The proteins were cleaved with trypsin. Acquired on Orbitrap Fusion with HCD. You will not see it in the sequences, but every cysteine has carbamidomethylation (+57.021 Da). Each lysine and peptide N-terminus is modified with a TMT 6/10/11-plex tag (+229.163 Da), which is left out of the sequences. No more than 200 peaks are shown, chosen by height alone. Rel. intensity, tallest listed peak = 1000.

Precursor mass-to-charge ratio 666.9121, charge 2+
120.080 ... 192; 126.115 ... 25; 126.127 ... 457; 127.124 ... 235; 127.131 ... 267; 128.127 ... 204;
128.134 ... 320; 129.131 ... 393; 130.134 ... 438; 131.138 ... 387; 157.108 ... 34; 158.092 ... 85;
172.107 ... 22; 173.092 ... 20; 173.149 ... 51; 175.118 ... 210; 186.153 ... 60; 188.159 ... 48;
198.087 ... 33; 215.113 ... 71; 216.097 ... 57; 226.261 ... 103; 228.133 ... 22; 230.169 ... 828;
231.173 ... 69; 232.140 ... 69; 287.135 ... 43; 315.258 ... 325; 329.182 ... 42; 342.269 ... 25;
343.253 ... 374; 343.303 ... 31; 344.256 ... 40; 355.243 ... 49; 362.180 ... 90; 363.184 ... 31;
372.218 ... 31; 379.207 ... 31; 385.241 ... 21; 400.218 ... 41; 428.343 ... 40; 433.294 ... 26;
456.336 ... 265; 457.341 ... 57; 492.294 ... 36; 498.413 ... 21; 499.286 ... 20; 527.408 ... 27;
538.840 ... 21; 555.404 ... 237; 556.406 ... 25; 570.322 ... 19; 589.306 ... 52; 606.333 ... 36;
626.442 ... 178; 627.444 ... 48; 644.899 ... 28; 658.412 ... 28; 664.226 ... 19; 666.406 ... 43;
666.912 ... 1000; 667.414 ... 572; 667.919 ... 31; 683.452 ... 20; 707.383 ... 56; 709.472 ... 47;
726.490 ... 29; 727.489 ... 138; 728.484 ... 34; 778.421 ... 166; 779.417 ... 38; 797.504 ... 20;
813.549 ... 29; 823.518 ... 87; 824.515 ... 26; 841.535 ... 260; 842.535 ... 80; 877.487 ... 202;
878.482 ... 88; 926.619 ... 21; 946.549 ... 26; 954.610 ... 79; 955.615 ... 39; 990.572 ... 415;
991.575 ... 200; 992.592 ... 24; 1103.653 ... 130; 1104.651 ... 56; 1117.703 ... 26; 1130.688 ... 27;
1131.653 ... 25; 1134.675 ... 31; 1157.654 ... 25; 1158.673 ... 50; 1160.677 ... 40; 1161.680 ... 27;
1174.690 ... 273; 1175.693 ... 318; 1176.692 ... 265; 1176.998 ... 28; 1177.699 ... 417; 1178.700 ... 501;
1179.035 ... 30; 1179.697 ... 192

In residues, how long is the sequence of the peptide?
Residues: 10.

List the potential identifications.
1) ILVATNLFGR (confident)

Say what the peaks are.
175.118: y1; 232.140: y2; 379.207: y3; 492.294: y4; 606.333: y5; 707.383: y6; 778.421: y7; 877.487: y8; 990.572: y9; 343.253: b1; 456.336: b2; 555.404: b3; 626.442: b4; 727.489: b5; 841.535: b6; 954.610: b7; 157.108: y1-H2O; 158.092: y1-NH3; 215.113: y2-NH3; 362.180: y3-NH3; 589.306: y5-NH3; 709.472: b5-H2O; 823.518: b6-H2O; 315.258: a1; 428.343: a2; 527.408: a3; 926.619: a7; 666.912: parent++; 173.092: internal AT; 198.087: internal TN-H2O; 216.097: internal TN; 228.133: internal NL; 287.135: internal ATN; 329.182: internal TNL; 385.241: internal LVAT; 400.218: internal ATNL; 120.080: immonium F; 230.169: whole tag; 126.115: reporter ion; 126.127: reporter ion; 127.124: reporter ion; 127.131: reporter ion; 128.127: reporter ion; 128.134: reporter ion; 129.131: reporter ion; 130.134: reporter ion; 131.138: reporter ion; 231.173: whole tag M+1; 344.256: b1 M+1; 363.184: y3-NH3 M+1; 457.341: b2 M+1; 556.406: b3 M+1; 627.444: b4 M+1; 667.414: parent++ M+1; 667.919: parent++ M+2; 824.515: b6-H2O M+1; 842.535: b6 M+1; 955.615: b7 M+1; 991.575: y9 M+1